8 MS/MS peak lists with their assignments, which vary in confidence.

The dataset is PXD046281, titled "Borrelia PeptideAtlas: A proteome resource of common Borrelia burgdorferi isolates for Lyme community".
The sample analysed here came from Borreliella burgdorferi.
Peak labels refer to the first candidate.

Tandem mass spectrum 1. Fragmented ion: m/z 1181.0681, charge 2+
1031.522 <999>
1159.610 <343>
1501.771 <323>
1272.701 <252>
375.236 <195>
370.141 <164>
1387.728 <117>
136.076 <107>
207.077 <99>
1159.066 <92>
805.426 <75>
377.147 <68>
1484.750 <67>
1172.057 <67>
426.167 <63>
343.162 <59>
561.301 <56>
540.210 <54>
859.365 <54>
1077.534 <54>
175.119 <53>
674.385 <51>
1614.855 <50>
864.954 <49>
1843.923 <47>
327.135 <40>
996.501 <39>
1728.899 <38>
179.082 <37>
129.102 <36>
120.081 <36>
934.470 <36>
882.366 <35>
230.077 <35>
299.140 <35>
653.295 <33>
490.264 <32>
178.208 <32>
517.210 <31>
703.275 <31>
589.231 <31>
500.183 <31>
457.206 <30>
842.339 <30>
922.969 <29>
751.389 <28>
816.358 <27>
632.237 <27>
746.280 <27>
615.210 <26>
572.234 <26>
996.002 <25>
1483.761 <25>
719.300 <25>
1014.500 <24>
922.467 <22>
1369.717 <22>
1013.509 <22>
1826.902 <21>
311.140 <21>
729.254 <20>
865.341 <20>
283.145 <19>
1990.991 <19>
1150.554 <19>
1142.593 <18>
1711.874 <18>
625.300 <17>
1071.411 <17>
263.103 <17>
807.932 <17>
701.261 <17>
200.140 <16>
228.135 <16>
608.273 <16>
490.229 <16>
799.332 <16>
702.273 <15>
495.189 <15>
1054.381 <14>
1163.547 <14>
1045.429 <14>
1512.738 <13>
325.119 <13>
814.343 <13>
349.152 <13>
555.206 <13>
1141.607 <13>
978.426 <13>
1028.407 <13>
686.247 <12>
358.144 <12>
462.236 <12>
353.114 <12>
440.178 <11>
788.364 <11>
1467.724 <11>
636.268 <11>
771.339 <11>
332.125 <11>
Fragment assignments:
- y1+, 175.119
- y3+, 375.236
- y4+, 490.264
- y5+, 561.301
- y6+, 674.385
- y7+, 805.426
- y8+, 934.470
- y9+, 1031.522
- y10+, 1159.610
- y11+, 1272.701
- y12+, 1387.728
- y13+, 1501.771
- y13++, 751.389
- y14+, 1614.855
- y14++, 807.932
- y15+, 1728.899
- y15++, 864.954
- y16+, 1843.923
- y16++, 922.467
- y17+, 1990.991
- y17++, 996.002
- y18++, 1077.534
- y9-H2O+, 1013.509
- y9-NH3+, 1014.500
- y10-H2O+, 1141.607
- y10-NH3+, 1142.593
- y12-H2O+, 1369.717
- y13-H2O+, 1483.761
- y13-NH3+, 1484.750
- y15-NH3+, 1711.874
- y16-NH3+, 1826.902
- int(NI-CO), 200.140
- int(NI), 228.135
- int(DN), 230.077
- int(FD), 263.103
- int(YF-CO), 283.145
- int(YF), 311.140
- int(DNI), 343.162
- int(PEM), 358.144
- int(FDN), 377.147
- int(YFD), 426.167
- int(DNIN), 457.206
- int(FDNI), 490.229
- int(YFDN), 540.210
- immonium F, 120.081
- immonium Y, 136.076
- y16++ M+1, 922.969
- y17++ M+1, 996.501
Best candidate: [Acetyl]-YYFDNINDIKPEMLADSIR at M+2 (near certain)

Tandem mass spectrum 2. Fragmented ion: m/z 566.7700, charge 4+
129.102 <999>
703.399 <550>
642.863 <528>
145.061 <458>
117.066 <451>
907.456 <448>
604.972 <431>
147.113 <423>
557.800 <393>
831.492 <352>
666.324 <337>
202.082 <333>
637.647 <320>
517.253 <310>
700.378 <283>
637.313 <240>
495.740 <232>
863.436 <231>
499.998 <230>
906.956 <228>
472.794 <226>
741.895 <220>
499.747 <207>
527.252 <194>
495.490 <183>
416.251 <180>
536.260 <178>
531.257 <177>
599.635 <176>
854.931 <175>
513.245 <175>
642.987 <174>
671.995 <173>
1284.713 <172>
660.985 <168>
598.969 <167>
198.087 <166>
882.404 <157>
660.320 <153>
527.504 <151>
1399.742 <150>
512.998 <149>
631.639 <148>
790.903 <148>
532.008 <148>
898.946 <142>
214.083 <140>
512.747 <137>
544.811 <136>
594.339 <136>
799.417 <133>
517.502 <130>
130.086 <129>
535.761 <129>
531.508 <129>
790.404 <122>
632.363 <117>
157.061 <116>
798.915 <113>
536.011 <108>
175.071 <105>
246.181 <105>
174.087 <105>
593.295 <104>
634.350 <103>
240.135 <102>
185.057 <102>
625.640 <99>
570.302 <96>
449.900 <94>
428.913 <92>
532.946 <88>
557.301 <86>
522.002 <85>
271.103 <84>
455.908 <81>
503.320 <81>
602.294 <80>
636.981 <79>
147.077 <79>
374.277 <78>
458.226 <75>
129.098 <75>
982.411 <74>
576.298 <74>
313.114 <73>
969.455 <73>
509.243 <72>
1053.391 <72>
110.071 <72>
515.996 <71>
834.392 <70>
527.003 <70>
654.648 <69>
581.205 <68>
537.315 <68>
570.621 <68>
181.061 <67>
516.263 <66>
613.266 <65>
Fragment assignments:
- y1+, 147.113
- y2+, 246.181
- y3+, 374.277
- y4+, 503.320
- y5+, 632.363
- y6+, 703.399
- y7+, 831.492
- y7++, 416.251
- y8++, 472.794
- y9++, 537.315
- y10++, 594.339
- y11+, 1284.713
- y11++, 642.863
- y11+++, 428.913
- y12+, 1399.742
- y12++, 700.378
- y13+++, 516.263
- y1-H2O+, 129.102
- y1-NH3+, 130.086
- y11-NH3++, 634.350
- int(KAEE), 458.226
Best candidate: [Acetyl]-GSSNSENM[Oxidation]DPNEIKAEEKVK (very likely)

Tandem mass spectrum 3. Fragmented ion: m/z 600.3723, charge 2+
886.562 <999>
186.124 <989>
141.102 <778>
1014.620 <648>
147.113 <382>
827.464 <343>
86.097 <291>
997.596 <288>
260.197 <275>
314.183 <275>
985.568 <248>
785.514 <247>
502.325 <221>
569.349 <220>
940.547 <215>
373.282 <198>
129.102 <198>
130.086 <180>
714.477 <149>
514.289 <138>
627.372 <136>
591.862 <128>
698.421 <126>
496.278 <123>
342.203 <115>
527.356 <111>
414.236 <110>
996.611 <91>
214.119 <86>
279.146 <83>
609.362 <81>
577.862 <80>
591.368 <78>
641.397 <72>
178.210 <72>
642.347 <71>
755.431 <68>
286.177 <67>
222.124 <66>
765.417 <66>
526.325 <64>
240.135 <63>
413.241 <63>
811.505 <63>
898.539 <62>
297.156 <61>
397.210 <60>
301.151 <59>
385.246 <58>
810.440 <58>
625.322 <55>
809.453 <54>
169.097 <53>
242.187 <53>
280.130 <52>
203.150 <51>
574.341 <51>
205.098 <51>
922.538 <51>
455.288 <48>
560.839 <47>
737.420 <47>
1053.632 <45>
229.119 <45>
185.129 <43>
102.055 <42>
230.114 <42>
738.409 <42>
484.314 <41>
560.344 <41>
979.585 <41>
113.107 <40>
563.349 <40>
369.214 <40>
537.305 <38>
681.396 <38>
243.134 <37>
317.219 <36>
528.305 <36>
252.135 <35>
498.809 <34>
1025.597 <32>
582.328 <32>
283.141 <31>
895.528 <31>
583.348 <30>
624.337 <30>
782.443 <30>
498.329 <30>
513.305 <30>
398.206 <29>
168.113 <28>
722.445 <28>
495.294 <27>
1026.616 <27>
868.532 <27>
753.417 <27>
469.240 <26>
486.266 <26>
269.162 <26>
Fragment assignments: nothing assigned
Best candidate: no confident match

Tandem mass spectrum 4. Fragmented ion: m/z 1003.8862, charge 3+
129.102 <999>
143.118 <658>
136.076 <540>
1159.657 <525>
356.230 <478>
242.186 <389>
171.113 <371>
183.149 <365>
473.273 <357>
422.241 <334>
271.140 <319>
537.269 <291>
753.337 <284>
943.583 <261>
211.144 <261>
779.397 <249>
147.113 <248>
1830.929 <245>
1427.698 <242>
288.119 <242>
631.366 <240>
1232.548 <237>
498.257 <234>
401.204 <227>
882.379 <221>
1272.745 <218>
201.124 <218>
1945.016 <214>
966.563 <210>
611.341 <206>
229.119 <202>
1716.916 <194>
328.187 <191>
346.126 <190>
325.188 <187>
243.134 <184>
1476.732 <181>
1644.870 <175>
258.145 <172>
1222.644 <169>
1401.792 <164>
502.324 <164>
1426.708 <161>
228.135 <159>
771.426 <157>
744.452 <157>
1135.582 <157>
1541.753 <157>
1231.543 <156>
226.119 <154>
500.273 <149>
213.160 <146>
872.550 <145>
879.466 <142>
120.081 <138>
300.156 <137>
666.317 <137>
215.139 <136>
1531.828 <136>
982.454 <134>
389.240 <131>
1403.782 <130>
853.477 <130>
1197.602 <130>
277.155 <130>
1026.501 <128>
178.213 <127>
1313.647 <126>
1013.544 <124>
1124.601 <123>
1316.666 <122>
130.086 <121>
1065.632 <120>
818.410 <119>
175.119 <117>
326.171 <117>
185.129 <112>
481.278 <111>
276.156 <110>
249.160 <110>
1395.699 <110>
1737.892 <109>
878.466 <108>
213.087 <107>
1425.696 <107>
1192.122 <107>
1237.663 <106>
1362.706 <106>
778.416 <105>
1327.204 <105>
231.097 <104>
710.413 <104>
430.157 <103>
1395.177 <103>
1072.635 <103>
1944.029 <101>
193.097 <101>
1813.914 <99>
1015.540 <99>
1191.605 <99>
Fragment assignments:
- y1+, 147.113
- y2+, 276.156
- y3+, 389.240
- y4+, 502.324
- y5+, 631.366
- y6+, 744.452
- y7+, 872.550
- y8+, 943.583
- y9+, 1072.635
- y10+, 1159.657
- y11+, 1272.745
- y12+, 1401.792
- y14+, 1644.870
- y16+, 1830.929
- y17+, 1944.029
- y24++, 1327.204
- b2+, 242.186
- b3+, 356.230
- b8+, 853.477
- b9+, 966.563
- b10+, 1065.632
- y1-H2O+, 129.102
- y1-NH3+, 130.086
- y2-H2O+, 258.145
- y16-NH3+, 1813.914
- y18-NH3++, 1013.544
- b21-NH3++, 1124.601
- int(TGE), 288.119
- int(GEI), 300.156
- int(NPI), 325.188
- int(VLD), 328.187
- int(ITGE), 401.204
- int(DANE), 430.157
- int(PITGE), 498.257
- int(PITGEI), 611.341
- y17+ M+1, 1945.016
Best candidate: IKNPITGEIVLDANEEISEAKIELLEK at M+1 (very likely)

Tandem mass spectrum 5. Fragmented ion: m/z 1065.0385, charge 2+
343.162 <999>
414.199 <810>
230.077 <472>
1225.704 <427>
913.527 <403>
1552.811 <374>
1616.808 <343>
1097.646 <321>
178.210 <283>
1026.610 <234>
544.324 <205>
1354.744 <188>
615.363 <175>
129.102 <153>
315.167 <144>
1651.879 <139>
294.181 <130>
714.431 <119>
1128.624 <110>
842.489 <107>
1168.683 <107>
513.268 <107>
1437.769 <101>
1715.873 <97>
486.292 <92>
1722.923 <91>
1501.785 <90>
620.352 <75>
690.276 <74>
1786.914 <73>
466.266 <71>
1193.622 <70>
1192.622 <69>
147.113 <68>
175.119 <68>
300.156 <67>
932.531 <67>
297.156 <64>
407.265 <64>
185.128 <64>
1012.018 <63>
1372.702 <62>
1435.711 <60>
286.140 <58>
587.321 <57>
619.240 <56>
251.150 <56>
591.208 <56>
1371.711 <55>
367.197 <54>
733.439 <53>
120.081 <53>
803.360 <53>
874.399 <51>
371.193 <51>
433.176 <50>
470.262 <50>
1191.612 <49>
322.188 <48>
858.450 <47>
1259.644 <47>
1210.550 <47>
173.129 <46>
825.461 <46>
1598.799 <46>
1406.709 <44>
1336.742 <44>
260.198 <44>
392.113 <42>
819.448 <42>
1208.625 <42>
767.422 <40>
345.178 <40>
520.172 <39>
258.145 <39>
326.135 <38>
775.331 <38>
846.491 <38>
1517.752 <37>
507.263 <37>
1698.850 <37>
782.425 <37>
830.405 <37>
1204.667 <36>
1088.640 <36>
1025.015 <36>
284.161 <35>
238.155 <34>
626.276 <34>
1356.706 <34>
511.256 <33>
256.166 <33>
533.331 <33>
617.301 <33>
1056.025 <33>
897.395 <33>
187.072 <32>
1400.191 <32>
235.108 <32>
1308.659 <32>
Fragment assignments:
- y1+, 147.113
- y2+, 294.181
- y3+, 407.265
- y4+, 544.324
- y5+, 615.363
- y6+, 714.431
- y7+, 842.489
- y8+, 913.527
- y9+, 1026.610
- y10+, 1097.646
- y11+, 1168.683
- y12+, 1225.704
- y13+, 1354.744
- y14+, 1501.785
- y15+, 1616.808
- y16+, 1715.873
- y16++, 858.450
- y17+, 1786.914
- y1-H2O+, 129.102
- y7-NH3+, 825.461
- y13-H2O+, 1336.742
- y14-CH4SO+, 1437.769
- y15-CH4SO+, 1552.811
- y15-H2O+, 1598.799
- y16-CH4SO+, 1651.879
- y16-NH3+, 1698.850
- y17-CH4SO+, 1722.923
- precursor-NH3++, 1056.025
- int(ALA), 256.166
- int(AVD), 286.140
- int(AHI), 322.188
- int(DM[Oxidation]E), 392.113
- int(AVDM[Oxidation]), 433.176
- immonium F, 120.081
Best candidate: [Acetyl]-DALAVDM[Oxidation]EGAAIAQVAHIFK at M+1 (near certain)

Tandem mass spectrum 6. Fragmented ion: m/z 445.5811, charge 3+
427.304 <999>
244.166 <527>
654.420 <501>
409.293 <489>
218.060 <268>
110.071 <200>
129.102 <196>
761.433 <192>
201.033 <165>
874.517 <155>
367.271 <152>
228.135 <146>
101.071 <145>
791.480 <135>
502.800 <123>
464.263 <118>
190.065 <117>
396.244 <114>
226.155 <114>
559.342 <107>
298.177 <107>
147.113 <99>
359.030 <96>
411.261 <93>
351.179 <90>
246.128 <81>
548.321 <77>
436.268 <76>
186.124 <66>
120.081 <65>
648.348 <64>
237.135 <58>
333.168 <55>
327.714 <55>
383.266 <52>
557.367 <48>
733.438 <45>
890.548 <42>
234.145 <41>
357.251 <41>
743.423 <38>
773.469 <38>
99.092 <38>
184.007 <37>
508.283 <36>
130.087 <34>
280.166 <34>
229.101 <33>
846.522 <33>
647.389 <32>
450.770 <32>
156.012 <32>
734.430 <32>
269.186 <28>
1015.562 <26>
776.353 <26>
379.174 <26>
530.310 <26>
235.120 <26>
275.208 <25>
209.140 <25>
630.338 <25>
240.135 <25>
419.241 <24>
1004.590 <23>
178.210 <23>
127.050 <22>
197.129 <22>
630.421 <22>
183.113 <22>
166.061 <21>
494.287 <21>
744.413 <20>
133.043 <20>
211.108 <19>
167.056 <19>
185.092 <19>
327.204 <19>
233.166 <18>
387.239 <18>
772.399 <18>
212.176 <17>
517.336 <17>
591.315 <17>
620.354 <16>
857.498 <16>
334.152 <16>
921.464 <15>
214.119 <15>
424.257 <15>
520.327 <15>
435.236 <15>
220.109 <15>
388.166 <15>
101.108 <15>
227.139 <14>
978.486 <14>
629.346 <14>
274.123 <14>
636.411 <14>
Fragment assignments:
- y1+, 147.113
- y2+, 244.166
- y3+, 357.251
- y5+, 557.367
- y6+, 654.420
- y6++, 327.714
- y7+, 791.480
- y7++, 396.244
- y8+, 890.548
- y9+, 1004.590
- y9++, 502.800
- y10++, 559.342
- b2+, 218.060
- b9+, 978.486
- y1-H2O+, 129.102
- y1-NH3+, 130.087
- y2-H2O+, 226.155
- y2-NH3+, 227.139
- y6-H2O+, 636.411
- y7-H2O+, 773.469
- y7-H2O++, 387.239
- y9-NH3++, 494.287
- a2+, 190.065
- int(PSL-H2O), 280.166
- int(PSL), 298.177
- int(INV), 327.204
- int(NVH), 351.179
- int(C[Carbamidomethyl]IN), 388.166
- int(PSLL), 411.261
- int(HPSL), 435.236
- int(INVH), 464.263
- immonium K, 101.108
- immonium H, 110.071
- immonium C(cam), 133.043
Best candidate: GC[Carbamidomethyl]INVHPSLLPK (near certain)

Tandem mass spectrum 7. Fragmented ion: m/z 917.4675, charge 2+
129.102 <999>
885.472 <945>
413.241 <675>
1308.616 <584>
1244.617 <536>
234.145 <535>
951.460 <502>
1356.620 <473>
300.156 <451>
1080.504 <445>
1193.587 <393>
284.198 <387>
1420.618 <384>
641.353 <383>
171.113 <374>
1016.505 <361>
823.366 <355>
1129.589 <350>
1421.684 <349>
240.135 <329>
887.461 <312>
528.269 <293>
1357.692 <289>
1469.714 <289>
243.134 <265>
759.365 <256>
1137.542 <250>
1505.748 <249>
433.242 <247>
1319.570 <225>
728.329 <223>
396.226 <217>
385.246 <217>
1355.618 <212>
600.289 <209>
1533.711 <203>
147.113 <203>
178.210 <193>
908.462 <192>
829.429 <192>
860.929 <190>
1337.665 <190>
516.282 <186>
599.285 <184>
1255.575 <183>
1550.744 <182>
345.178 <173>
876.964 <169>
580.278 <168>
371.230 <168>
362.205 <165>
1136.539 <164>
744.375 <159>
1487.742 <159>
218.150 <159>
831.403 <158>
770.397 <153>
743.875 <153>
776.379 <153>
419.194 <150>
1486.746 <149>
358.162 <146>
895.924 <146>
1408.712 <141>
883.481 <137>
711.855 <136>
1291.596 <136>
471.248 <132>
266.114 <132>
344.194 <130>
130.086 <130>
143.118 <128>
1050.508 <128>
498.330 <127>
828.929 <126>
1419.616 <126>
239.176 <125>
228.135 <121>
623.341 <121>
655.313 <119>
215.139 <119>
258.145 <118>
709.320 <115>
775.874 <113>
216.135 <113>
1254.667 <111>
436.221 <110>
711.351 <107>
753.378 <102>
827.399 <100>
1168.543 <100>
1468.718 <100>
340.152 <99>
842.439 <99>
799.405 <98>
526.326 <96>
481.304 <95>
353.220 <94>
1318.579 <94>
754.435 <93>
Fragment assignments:
- y1+, 147.113
- y2+, 234.145
- y3+, 362.205
- y4+, 433.242
- y5+, 580.278
- y6+, 709.320
- y7+, 823.366
- y8+, 951.460
- y9+, 1080.504
- y10+, 1193.587
- y11+, 1308.616
- y12++, 711.351
- y13+, 1550.744
- y13++, 775.874
- y15++, 860.929
- b2+, 171.113
- b3+, 284.198
- b4+, 413.241
- b5+, 526.326
- b6+, 641.353
- b7+, 754.435
- b8+, 883.481
- b11+, 1254.667
- y1-H2O+, 129.102
- y1-NH3+, 130.086
- y2-H2O+, 216.135
- y3-H2O+, 344.194
- y3-NH3+, 345.178
- y5-CH4SO+, 516.282
- y7-CH4SO+, 759.365
- y8-CH4SO+, 887.461
- y9-CH4SO+, 1016.505
- y10-CH4SO+, 1129.589
- y11-CH4SO+, 1244.617
- y11-NH3+, 1291.596
- y12-CH4SO+, 1357.692
- y13-CH4SO+, 1486.746
- y13-NH3+, 1533.711
- y13-CH4SO++, 743.875
- y15-CH4SO++, 828.929
- b6-H2O+, 623.341
- a2+, 143.118
- a4+, 385.246
- a5+, 498.330
- precursor-CH4SO++, 885.472
- precursor-H2O++, 908.462
- int(GIE), 300.156
- int(ELD-H2O), 340.152
- int(LEK-H2O), 353.220
- int(ELD), 358.162
- int(LEK), 371.230
- int(IELD), 471.248
- y12++ M+1, 711.855
- y13-CH4SO++ M+1, 744.375
- y13++ M+1, 776.379
- y15-CH4SO++ M+1, 829.429
- y13-CH4SO+ M+1, 1487.742
Best candidate: IGIELDLEKNEM[Oxidation]AQSK (near certain)

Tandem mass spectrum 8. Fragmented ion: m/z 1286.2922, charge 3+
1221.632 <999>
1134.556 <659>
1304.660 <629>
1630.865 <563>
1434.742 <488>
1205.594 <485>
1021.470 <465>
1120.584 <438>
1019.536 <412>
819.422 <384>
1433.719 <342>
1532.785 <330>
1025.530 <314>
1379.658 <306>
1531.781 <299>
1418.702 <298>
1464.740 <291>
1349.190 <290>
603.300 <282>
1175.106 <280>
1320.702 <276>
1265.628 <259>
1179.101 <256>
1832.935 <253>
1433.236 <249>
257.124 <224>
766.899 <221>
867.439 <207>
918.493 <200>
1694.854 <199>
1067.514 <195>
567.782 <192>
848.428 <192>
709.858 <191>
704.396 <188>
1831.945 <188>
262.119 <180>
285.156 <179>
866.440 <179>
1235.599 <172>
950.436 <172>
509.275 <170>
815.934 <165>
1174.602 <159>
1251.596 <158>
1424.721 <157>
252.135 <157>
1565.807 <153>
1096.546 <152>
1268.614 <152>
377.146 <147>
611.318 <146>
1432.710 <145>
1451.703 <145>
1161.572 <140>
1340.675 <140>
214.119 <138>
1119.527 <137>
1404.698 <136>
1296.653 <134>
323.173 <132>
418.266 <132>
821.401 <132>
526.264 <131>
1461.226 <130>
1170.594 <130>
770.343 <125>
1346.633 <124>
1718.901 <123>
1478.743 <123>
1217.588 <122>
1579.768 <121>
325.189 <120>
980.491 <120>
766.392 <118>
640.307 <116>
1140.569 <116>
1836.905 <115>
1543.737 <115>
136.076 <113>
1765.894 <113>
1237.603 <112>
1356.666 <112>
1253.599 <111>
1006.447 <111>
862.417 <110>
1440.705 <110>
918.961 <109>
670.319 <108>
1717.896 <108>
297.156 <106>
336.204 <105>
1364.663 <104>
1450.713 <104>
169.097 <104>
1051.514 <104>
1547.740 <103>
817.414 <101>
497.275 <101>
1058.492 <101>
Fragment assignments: nothing assigned
Best candidate: unidentified